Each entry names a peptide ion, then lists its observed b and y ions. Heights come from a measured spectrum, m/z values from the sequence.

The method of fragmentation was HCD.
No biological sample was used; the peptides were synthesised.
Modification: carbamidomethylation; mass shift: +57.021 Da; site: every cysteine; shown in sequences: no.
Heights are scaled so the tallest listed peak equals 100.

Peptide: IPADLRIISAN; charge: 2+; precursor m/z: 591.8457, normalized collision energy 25
[133.061]=13 (y1),[204.098]=4 (y2),[211.144]=6 (b2),[282.181]=2 (b3),
[291.130]=8 (y3),[397.208]=2 (b4),[404.214]=1 (y4),[446.784]=3 (b8++),
[490.300]=2 (b9++),[510.292]=2 (b5),[525.819]=7 (b10++),[535.304]=100 (y10++),
[666.393]=2 (b6),[673.399]=2 (y6),[779.477]=7 (b7),[786.483]=5 (y7),
[892.561]=13 (b8),[901.510]=6 (y8),[972.547]=22 (y9),[979.594]=4 (b9),
[1050.631]=9 (b10),[1069.600]=16 (y10)

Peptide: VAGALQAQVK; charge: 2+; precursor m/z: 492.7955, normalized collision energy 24
[147.113]=5 (y1),[171.113]=50 (b2),[228.134]=15 (b3),[246.181]=4 (y2),
[299.171]=13 (b4),[343.713]=5 (y6++),[374.240]=4 (y3),[407.743]=5 (y8++),
[412.255]=5 (b5),[443.261]=15 (y9++),[445.277]=12 (y4),[540.314]=2 (b6),
[573.336]=22 (y5),[686.420]=37 (y6),[739.410]=3 (b8),[757.457]=7 (y7),
[814.478]=100 (y8),[838.478]=3 (b9),[885.515]=26 (y9)

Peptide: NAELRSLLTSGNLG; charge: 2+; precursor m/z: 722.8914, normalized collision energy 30
[186.087]=36 (b2),[189.123]=33 (y2),[303.166]=5 (y3),[315.130]=29 (b3),
[392.719]=3 (b7++),[428.214]=9 (b4),[447.220]=7 (y5),[449.261]=8 (b8++),
[499.785]=14 (b9++),[543.301]=3 (b10++),[548.267]=12 (y6),[571.812]=8 (b11++),
[584.315]=18 (b5),[628.833]=18 (b12++),[661.352]=5 (y7),[671.347]=10 (b6),
[685.375]=61 (b13++),[784.431]=46 (b7),[897.515]=100 (b8),[998.563]=55 (b9),
[1017.569]=7 (y10),[1085.595]=26 (b10),[1130.653]=8 (y11),[1142.616]=33 (b11),
[1256.659]=73 (b12),[1259.695]=5 (y12)

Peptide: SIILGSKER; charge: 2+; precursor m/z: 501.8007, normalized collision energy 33
[175.119]=27 (y1),[201.123]=48 (b2),[288.659]=5 (y5++),[304.162]=2 (y2),
[314.207]=26 (b3),[345.201]=23 (y6++),[401.743]=34 (y7++),[427.292]=2 (b4),
[432.257]=3 (y3),[458.285]=3 (y8++),[519.289]=10 (y4),[576.310]=94 (y5),
[689.394]=100 (y6),[802.478]=62 (y7)

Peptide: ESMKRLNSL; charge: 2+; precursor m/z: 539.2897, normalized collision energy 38
[132.102]=39 (y1),[217.082]=25 (b2),[219.134]=45 (y2),[316.663]=5 (b5++),
[430.226]=5 (b7++),[431.252]=7 (y7++),[473.742]=34 (b8++),[474.768]=32 (y8++),
[602.362]=55 (y5),[632.318]=16 (b5),[730.457]=100 (y6),[745.403]=5 (b6),
[859.445]=16 (b7),[861.497]=67 (y7),[946.477]=11 (b8),[948.530]=30 (y8)

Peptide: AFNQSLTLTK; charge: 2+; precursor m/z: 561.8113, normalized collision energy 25
[147.113]=8 (y1),[219.113]=37 (b2),[248.160]=14 (y2),[333.156]=10 (b3),
[361.245]=9 (y3),[395.737]=2 (y7++),[452.759]=38 (y8++),[461.214]=6 (b4),
[462.292]=18 (y4),[526.293]=19 (y9++),[548.246]=4 (b5),[575.376]=14 (y5),
[661.330]=2 (b6),[662.408]=52 (y6),[762.378]=2 (b7),[790.467]=31 (y7),
[875.462]=1 (b8),[904.510]=100 (y8),[1051.578]=2 (y9)

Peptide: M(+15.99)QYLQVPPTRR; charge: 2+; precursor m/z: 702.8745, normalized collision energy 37
[175.119]=100 (y1),[276.101]=35 (b2),[313.690]=17 (y5++),[439.165]=55 (b3),
[483.796]=13 (y8++),[552.249]=11 (b4),[565.327]=23 (y9++),[626.373]=83 (y5),
[629.357]=20 (y10++),[725.442]=14 (y6),[853.500]=18 (y7),[966.584]=12 (y8),
[1129.648]=11 (y9)

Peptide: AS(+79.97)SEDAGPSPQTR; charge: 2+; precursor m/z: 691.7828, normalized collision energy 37
[175.119]=6 (y1),[239.043]=1 (b2),[276.167]=5 (y2),[343.185]=3 (y6++),
[371.696]=2 (y7++),[404.225]=2 (y3),[501.278]=31 (y4),[588.310]=7 (y5),
[685.363]=67 (y6),[742.384]=100 (y7),[813.421]=46 (y8),[928.448]=29 (y9),
[1057.491]=8 (y10),[1144.523]=2 (y11)

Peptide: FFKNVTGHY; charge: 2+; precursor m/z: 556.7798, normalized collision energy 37
[182.081]=19 (y1),[295.144]=9 (b2),[319.140]=100 (y2),[376.162]=59 (y3),
[409.711]=22 (y7++),[466.243]=2 (b8++),[477.209]=72 (y4),[483.246]=13 (y8++),
[537.282]=13 (b4),[576.278]=37 (y5),[636.350]=5 (b5),[690.321]=78 (y6),
[794.420]=5 (b7),[818.416]=57 (y7),[965.484]=12 (y8)